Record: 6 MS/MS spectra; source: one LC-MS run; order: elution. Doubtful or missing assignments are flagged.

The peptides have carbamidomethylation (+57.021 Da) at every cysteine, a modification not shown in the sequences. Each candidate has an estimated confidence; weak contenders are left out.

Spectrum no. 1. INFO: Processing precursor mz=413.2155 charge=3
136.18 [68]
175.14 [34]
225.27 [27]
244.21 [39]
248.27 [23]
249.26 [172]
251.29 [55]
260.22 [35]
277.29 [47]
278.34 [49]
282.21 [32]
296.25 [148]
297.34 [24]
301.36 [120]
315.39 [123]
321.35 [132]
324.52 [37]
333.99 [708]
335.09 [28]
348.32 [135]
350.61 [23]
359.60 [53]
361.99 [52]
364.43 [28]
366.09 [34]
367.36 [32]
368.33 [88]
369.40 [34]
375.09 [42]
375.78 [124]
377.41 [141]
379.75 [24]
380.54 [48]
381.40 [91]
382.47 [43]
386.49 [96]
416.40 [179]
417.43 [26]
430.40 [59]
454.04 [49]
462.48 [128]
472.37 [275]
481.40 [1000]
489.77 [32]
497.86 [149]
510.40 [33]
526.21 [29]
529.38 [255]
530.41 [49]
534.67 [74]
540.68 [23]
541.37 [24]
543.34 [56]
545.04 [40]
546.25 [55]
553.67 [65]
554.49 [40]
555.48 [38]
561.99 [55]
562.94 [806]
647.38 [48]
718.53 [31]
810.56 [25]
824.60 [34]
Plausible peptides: not identified

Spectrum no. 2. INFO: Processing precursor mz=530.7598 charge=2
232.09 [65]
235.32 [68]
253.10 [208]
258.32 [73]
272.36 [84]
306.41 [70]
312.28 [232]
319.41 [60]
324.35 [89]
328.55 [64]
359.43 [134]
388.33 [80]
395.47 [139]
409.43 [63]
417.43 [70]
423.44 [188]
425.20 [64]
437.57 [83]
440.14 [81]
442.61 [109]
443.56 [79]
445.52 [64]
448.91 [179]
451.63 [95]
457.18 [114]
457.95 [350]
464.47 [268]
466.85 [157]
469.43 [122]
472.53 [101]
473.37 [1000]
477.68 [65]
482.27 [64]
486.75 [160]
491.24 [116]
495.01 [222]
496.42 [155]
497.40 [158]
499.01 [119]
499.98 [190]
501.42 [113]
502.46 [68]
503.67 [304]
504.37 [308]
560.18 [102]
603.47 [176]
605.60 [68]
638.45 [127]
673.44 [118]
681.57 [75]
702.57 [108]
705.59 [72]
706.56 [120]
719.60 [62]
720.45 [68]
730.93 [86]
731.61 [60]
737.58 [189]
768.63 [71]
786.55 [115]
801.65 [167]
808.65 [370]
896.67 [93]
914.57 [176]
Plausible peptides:
* DHAVDLIQK with a sodium ion in place of a proton (+21.982 Da); the site is not settled (90%)
What each peak is:
mz,ion
473.37,y8^2+
808.65,y7
457.95,b8^2+
253.10,b2
737.58,y6
423.44,b4
914.57,b8
638.45,y5
673.44,b6
786.55,b7
501.42,y4
560.18,b5
896.67,b8-H2O
324.35,b3
388.33,y3
258.32,y2-NH3
768.63,b7-H2O
306.41,b3-H2O
720.45,y6-NH3
235.32,b2-H2O
719.60,y6-H2O

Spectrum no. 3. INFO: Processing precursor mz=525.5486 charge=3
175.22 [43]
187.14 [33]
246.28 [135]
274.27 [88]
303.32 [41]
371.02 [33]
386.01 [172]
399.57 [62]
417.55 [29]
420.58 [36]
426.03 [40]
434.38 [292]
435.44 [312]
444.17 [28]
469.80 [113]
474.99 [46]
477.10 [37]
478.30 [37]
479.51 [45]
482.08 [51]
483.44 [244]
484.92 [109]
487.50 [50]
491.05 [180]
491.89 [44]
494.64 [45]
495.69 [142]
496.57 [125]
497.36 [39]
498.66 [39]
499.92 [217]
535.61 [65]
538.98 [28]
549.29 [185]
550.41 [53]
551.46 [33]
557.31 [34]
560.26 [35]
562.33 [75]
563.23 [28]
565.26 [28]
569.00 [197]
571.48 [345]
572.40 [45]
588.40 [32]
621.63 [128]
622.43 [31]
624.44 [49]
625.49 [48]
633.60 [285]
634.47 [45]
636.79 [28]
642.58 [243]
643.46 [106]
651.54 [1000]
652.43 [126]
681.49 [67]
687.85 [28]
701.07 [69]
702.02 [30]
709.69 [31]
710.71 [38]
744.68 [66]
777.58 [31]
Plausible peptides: unidentified

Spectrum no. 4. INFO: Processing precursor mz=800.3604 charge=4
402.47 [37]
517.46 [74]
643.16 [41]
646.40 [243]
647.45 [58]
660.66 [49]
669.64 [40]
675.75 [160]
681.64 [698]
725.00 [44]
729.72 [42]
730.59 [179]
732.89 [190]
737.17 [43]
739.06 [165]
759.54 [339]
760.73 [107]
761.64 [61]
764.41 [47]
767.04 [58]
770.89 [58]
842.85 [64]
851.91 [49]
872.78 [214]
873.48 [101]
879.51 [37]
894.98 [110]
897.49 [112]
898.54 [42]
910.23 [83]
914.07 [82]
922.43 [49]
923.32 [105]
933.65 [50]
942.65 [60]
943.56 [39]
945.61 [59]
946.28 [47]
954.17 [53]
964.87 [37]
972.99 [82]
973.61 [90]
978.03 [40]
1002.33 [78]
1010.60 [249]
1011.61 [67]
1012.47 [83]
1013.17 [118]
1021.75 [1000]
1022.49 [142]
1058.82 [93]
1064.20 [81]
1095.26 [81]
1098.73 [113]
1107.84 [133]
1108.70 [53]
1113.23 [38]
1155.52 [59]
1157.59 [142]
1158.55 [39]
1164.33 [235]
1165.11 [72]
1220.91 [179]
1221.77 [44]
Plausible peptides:
* DVDKEFYLFPTVFDENESLLLEDNIR with a potassium ion in place of a proton (+37.956 Da) (unlocalised) (90%)
Protein's organism: Homo sapiens
What each peak is:
mz,ion
1021.75,y17^2+
759.54,y6
1010.60,b8
646.40,y5
1164.33,b19^2+
1220.91,b20^2+
1157.59,b9
1107.84,b18^2+
1098.73,b18-H2O^2+
897.49,b7
760.73,y6 iso1
923.32,b15^2+
972.99,y16^2+
1095.26,y18^2+
1064.20,b17^2+
517.46,y4
1011.61,b8 iso1
647.45,y5 iso1
922.43,y15^2+
898.54,b7 iso1
1158.55,b9 iso1
402.47,y3
879.51,b7-H2O

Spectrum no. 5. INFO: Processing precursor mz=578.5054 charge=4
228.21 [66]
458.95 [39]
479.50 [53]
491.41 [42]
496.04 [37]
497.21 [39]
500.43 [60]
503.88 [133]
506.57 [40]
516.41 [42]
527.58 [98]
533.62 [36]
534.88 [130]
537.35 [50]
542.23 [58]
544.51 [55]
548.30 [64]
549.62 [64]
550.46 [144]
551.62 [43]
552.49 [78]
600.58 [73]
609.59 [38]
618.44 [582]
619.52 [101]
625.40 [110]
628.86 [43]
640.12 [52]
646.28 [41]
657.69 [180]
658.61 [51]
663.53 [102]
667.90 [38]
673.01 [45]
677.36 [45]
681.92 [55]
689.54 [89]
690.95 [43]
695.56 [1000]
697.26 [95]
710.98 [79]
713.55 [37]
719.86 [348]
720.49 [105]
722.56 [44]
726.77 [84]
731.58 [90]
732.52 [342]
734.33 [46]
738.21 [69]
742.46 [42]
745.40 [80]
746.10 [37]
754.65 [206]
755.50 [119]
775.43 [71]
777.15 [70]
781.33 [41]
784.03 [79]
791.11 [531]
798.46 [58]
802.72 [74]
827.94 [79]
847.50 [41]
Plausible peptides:
* VQLSNDFDEYIM[Oxidation]AIEQTIK with a calcium ion in place of two protons (+37.947 Da) (unlocalised) (40%)
What each peak is:
mz,ion
618.44,y5
791.11,b13^2+
754.65,y12^2+
534.88,b9-H2O^2+
625.40,b10^2+
619.52,y5 iso1
697.26,y11^2+
731.58,y6
802.72,y7
228.21,b2
713.55,y6-H2O

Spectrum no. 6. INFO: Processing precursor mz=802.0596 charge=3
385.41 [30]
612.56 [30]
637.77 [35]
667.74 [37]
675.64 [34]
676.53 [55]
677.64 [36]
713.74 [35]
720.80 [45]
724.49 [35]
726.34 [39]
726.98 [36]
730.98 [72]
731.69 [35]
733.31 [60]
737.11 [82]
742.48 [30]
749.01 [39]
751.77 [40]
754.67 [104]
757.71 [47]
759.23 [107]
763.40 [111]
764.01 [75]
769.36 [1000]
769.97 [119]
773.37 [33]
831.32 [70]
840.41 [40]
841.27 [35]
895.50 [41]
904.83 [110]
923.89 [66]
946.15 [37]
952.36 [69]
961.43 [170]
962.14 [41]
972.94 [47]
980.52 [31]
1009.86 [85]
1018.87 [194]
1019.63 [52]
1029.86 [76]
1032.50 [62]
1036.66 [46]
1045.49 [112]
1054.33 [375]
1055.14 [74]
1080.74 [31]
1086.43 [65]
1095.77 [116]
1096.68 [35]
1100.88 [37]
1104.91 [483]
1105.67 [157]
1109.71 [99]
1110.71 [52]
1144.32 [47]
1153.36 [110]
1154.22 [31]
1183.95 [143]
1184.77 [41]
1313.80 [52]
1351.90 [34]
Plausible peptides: unassigned

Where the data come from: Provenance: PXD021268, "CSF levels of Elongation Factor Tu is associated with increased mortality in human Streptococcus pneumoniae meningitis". Derived from Homo sapiens. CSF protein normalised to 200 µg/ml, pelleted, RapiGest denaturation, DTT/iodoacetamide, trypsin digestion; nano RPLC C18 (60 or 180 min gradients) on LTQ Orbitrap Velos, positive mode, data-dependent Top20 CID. Experimental condition: material: cerebrospinal fluid; clinical group: pneumococcal meningitis; time: hospital admission, before antibiotics. Digested with trypsin. Fragmentation: CID. Expect fragment mass errors of up to 0.5 m/z.